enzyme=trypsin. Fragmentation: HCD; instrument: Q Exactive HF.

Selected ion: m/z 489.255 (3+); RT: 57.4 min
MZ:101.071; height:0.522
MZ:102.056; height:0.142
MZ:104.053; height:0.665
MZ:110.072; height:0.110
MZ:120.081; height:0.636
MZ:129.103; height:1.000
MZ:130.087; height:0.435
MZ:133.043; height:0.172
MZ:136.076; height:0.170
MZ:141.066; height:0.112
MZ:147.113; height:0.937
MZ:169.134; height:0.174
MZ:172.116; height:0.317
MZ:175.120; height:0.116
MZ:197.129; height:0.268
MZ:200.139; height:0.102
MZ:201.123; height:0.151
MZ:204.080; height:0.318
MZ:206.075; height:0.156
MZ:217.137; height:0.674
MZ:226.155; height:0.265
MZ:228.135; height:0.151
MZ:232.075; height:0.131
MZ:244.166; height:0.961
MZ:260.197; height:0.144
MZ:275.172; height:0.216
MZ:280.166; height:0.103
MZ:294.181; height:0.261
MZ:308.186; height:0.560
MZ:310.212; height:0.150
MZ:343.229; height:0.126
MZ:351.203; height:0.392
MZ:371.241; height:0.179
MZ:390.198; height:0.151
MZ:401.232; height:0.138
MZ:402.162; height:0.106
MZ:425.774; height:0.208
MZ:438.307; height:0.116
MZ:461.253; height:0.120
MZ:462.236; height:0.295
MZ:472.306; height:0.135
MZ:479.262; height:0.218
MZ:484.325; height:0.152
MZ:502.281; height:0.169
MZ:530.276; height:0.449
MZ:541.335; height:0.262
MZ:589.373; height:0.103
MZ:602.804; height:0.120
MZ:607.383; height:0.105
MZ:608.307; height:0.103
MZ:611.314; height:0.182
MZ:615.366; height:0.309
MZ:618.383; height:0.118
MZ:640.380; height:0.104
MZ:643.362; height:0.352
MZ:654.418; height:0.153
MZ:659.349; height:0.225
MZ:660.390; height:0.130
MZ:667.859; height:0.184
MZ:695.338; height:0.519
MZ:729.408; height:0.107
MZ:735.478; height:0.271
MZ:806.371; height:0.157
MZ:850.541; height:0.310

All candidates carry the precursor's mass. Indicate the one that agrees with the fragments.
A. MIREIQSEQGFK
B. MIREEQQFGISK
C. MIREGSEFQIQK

Option A.

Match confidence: confident, 99%
Fragment ions: 101.071 [Imm-Q]; 102.056 [Imm-E]; 104.053 [Imm-M]; 120.081 [Imm-F]; 129.103 [y1-H2O]; 130.087 [y1-NH3]; 147.113 [y1]; 201.123 [b3²⁺]; 217.137 [a2]; 294.181 [y2]; 351.203 [y3]; 401.232 [b3]; 402.162 [SEQG internal]; 461.253 [y4-H2O]; 462.236 [y4-NH3]; 479.262 [y4]; 502.281 [a4]; 530.276 [b4]; 602.804 [y10-NH3²⁺]; 608.307 [y5]; 611.314 [y10²⁺]; 615.366 [a5]; 643.362 [b5]; 659.349 [y11-NH3²⁺]; 667.859 [y11²⁺]; 695.338 [y6]; 806.371 [y7-NH3]